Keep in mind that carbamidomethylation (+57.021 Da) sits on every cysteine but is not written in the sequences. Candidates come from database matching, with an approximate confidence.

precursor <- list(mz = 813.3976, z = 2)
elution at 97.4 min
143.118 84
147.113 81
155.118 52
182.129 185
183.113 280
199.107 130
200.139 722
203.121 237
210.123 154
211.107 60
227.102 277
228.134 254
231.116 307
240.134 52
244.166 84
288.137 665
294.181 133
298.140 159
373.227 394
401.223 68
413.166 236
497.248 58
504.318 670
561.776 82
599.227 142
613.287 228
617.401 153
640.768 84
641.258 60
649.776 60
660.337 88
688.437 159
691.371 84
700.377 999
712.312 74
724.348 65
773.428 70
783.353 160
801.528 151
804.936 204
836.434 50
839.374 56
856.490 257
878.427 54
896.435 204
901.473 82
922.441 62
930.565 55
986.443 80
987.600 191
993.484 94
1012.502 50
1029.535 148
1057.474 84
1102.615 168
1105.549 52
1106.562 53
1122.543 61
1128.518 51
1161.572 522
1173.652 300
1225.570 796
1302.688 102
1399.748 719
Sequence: MVGIPAAFDMM[+15.9949]LTGR
Reliability: 50%
Also possible: MVGIPAAFDM[+15.9949]MLTGR (prob. 45%)
Too few site-determining ions to place the modification firmly.
Source protein: enoyl-CoA hydratase (HADHA, A0A3Q1NDR1) | Protein positions: 199-213
Identified fragments (first sequence): 203.121 = a2; 231.116 = b2; 240.134 = int. PAA; 288.137 = b3; 373.227 = a4; 401.223 = b4; 613.287 = y11(2+); 724.348 = y6; 839.374 = y7; 922.441 = y8-CH4SO; 986.443 = y8; 993.484 = y9-CH4SO; 1057.474 = y9; 1128.518 = y10; 1161.572 = y11-CH4SO; 1225.570 = y11
Probably co-isolated: QVPEADGELALPLFK, charge 2, m/z 813.94; its peaks: 147.113 = y1; 228.134 = b2; 294.181 = y2; 504.318 = y4; 617.401 = y5; 688.437 = y6; 801.528 = y7; 930.565 = y8; 1102.615 = y10; 1173.652 = y11; 1302.688 = y12; 1399.748 = y13

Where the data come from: Source species: Bos taurus. Conditions of this sample: material: hypothalamic arcuate nucleus. Cleaved with trypsin. For these measurements the instrument was Q Exactive HF and fragmentation was done by HCD.